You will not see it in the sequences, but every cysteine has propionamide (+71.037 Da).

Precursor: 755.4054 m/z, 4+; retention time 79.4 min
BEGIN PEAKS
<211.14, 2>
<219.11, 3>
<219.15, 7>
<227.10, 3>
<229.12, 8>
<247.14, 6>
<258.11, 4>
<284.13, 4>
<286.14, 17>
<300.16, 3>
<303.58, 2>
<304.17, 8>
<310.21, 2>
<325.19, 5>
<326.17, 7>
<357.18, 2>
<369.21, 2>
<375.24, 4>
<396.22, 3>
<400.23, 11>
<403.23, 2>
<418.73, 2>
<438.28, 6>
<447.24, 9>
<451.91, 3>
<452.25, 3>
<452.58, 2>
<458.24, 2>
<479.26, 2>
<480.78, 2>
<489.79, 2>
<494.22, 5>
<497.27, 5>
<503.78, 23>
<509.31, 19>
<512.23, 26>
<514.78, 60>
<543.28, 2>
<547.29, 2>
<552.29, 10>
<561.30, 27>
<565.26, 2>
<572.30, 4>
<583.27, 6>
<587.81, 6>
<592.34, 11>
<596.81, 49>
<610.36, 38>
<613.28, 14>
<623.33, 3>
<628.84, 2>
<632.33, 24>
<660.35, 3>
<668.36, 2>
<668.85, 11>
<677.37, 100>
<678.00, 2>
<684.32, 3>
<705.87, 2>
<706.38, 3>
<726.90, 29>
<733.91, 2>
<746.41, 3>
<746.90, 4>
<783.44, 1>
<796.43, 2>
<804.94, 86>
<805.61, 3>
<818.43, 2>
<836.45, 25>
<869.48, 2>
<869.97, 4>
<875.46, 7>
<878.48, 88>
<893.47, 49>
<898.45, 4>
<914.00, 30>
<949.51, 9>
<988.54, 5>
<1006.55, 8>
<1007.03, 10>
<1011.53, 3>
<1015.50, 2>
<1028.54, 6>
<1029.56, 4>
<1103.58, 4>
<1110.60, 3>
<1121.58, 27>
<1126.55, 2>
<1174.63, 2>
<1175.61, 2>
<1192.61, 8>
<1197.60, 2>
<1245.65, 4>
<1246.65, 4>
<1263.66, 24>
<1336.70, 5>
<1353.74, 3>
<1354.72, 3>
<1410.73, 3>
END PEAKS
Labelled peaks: 400.23 is y4, 458.24 is y9++, 514.78 is y10++ +I, 572.30 is y11++ +D, 628.84 is y12++ +L, 677.37 is y13++ +P, 451.91 is y13+++, 726.90 is y14++ +V, 804.94 is y16++ +VG, 878.48 is y17++ +F, 914.00 is y18++ +A, 949.51 is y19++ +A, 1007.03 is y20++ +D, 211.14 is b2 +PL, 310.21 is b3 +V, 509.31 is b5 +QA, 610.36 is b6 +T, 836.45 is b8 +PE, 893.47 is b9 +G, 1006.55 is b10 +L, 1121.58 is b11 +D, 1192.61 is b12 +A, 1263.66 is b13 +A, 1410.73 is b14 +F, 898.45 is y9-NH3, 1011.53 is y10-NH3, 1336.70 is y13-NH3, 668.36 is y13-H2O++, 668.85 is y13-NH3++, 746.41 is y15-H2O++, 746.90 is y15-NH3++, 796.43 is y16-NH3++, 869.48 is y17-H2O++, 869.97 is y17-NH3++, 592.34 is b6-H2O, 818.43 is b8-H2O, 875.46 is b9-H2O, 988.54 is b10-H2O, 1103.58 is b11-H2O, 1245.65 is b13-H2O, 219.11 is internal AF, 219.15 is internal FV-CO, 227.10 is internal PE, 229.12 is internal LD, 247.14 is internal FV, 258.11 is internal DAA, 284.13 is internal PEG, 286.14 is internal GLD, 300.16 is internal EGL, 304.17 is internal FVG, 326.17 is internal PLD, 357.18 is internal GLDA, 403.23 is internal FVGV, 512.23 is internal PEGLD, 583.27 is internal PEGLDA, 452.25 is y13+++ isotope, 1246.65 is b13-H2O isotope
Suggested sequence: PLVQATPEGLDAAFVGVPLDIGTSNRPGAR
Certainty: 0.70
Precursor neutral mass: 3017.592 Da

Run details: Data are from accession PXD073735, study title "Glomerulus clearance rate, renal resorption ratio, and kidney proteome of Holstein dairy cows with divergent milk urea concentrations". Sample species: Bos taurus. Sample conditions: strain: German Holstein; material: kidney cortex and medulla; medium: total mixed ration, 15% crude protein. Proteolytic enzyme: trypsin. Spectra from Q Exactive HF.